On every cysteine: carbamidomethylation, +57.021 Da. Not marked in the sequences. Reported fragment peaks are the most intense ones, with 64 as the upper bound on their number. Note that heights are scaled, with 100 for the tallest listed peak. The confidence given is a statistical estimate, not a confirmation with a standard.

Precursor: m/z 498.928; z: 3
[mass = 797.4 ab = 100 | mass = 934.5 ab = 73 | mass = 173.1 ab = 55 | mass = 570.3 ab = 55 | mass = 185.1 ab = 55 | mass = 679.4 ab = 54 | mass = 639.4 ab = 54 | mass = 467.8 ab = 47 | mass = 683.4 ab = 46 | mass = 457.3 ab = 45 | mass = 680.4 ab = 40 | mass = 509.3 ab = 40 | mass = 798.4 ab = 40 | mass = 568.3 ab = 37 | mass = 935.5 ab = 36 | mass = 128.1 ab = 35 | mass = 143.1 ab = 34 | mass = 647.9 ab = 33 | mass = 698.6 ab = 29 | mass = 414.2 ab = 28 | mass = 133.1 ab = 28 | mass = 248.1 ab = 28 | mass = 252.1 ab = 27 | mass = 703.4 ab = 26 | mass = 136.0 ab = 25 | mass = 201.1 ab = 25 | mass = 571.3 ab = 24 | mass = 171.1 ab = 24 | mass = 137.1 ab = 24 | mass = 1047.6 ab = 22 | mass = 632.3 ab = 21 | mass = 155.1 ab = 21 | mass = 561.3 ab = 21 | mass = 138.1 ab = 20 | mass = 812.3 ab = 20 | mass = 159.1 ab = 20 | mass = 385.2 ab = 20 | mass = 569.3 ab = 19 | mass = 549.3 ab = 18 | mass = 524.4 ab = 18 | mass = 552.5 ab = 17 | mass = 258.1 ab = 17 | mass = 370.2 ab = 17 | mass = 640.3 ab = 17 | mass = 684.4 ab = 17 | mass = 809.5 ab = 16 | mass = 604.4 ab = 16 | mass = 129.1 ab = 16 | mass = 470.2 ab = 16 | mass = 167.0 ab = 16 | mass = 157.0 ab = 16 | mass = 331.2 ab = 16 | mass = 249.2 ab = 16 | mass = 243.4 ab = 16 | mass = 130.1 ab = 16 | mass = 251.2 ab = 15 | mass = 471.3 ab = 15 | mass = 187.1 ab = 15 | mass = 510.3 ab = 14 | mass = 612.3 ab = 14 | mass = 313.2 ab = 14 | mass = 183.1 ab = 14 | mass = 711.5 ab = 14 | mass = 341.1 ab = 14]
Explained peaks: 157.0: y2++ | 173.1: a2+ | 183.1: b2-H2O+ | 185.1: y1+ | 201.1: b2+ | 313.2: y2+ | 370.2: y3+ | 457.3: y4+ | 467.8: y8++ | 524.4: y9++ | 561.3: b5+ | 570.3: y5+ | 571.3: y5+ iso1 | 604.4: y10++ | 647.9: y11++ | 683.4: y6+ | 684.4: y6+ iso1 | 698.6: y12++ | 797.4: y7+ | 798.4: y7+ iso1 | 812.3: b7+ | 934.5: y8+ | 935.5: y8+ iso1 | 1047.6: y9+
Call: VTSCIHNILSGQR[Label:13C(6)15N(4)] (confidence 0.99)
Molecular formula: C55[13C]6H105N17[15N]4O20S | Theoretical neutral mass: 1493.7648 Da | Explained intensity: 48% | Observed mass: 1493.762 Da

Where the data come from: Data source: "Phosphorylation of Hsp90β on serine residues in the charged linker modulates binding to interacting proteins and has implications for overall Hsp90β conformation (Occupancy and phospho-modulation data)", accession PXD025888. The biological material was derived from Homo sapiens. Which instrument? Orbitrap Fusion. Low-resolution MS/MS; allow 0.5 m/z on fragment masses.